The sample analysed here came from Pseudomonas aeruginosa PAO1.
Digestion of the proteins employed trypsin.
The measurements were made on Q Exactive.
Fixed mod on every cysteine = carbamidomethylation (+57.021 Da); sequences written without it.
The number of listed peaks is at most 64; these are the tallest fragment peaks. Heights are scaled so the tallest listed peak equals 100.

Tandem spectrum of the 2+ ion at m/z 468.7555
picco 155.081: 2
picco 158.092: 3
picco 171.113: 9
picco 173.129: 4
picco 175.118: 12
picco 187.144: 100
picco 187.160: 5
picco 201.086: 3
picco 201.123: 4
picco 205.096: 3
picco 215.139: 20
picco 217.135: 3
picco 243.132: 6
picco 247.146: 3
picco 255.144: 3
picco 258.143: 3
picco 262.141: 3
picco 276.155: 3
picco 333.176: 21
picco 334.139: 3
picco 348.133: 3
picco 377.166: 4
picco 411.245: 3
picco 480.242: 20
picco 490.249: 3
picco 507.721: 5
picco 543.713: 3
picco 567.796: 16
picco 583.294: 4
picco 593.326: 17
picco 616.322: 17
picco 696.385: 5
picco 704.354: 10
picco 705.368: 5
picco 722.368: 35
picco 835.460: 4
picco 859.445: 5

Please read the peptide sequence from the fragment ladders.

At charge 2+, a precursor m/z of 468.7555 gives a neutral mass of 935.496 Da.

Here is the y series, read from the C-terminus and starting from water plus a proton (19.018):
y2 276.155: +257.137 = a gap that fits E + K, or R + T (order open)
y3 333.176: +57.021 = G
y4 480.242: +147.066 = F
y5 593.326: +113.084 = L/I
y6 722.368: +129.042 = E
y7 835.460: +113.092 = L/I
How far from the last y ion to MH+? 101.04 = T

Reading, N- to C-terminus: TLELFG[gap 257.137] (unresolved stretches are given as masses). L stands for leucine or isoleucine, which have the same mass.

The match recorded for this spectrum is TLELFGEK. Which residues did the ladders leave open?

EK accounts for the 257.137 gap (calc. 257.138).
Its calculated mass is 935.496 Da, and the precursor gives 935.496.

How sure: confident, 99%
Matched peaks: 187.144 a2, 205.096 int FG, 215.139 b2, 243.132 int LE, 258.143 y2-18, 276.155 y2, 333.176 y3, 334.139 int FGE, 480.242 y4, 593.326 y5, 704.354 y6-18, 722.368 y6, 835.460 y7